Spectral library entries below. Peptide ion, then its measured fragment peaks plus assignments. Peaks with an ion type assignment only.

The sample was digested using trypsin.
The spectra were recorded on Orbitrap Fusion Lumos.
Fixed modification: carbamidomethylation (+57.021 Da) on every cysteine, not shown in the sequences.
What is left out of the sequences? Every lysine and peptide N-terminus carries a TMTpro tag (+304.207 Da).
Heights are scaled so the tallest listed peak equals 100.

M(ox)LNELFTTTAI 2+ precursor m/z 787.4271
120.080 39 imm F
452.250 10 b1
565.336 10 b2
679.375 17 b3
744.417 15 b4-64
808.418 100 b4
857.501 17 b5-64
921.500 96 b5
1004.573 13 b6-64
1068.568 24 b6
Match probability: 0.99